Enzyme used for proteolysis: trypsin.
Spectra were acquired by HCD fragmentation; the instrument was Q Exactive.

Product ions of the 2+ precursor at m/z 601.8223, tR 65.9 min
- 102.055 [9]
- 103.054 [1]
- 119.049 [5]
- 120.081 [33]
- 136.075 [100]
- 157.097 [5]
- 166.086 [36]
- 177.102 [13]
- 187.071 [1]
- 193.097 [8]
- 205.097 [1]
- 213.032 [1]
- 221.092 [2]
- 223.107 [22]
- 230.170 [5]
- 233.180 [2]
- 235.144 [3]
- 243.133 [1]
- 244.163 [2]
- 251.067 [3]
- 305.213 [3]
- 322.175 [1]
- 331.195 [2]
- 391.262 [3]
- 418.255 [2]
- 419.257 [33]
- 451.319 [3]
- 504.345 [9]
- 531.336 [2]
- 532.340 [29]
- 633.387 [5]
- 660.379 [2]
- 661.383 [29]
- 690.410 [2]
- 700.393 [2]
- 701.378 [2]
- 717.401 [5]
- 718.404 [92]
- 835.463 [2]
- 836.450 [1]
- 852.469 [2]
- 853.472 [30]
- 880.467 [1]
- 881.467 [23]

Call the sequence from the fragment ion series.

The neutral mass of the precursor (m/z 601.8223, 2+) is 1201.630 Da.

y-ion ladder, read starting at the C-terminus, from H2O plus a proton (19.018):
y1 166.086: +147.068 = F
y2 223.107: +57.021 = G
y3 322.175: +99.068 = V
From the final y ion to the full peptide (MH+): 880.46 = a stretch of undetermined residues

b-ion series, N-terminus onward, starting at 1.007 (a proton):
b1 419.257: +418.250 = N with the terminal +304.21
b2 532.340: +113.083 = L/I
b3 661.383: +129.043 = E
b4 718.404: +57.021 = G
b5 881.467: +163.063 = Y
MH+ - H2O - last b ion: 303.16 = tentatively F + R, order unknown

The peptide matched here is (+304.21)-NLEGYVGF; its mass is calculated as 1201.630 Da. Note that the steps do not separate L from I.

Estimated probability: 0.99
Marked peaks: 102.06 E immonium; 120.08 F immonium; 136.08 Y immonium; 157.10 int(VG); 166.09 y1; 187.07 int(EG); 193.10 int(GY-CO); 205.10 y2-H2O; 221.09 int(GY); 223.11 y2; 243.13 int(LE); 305.21 tag ion; 322.18 y3; 391.26 a1; 419.26 b1; 504.35 a2; 532.34 b2; 633.39 a3; 661.38 b3; 690.41 a4; 700.39 b4-H2O; 701.38 b4-NH3; 718.40 b4; 853.47 a5; 881.47 b5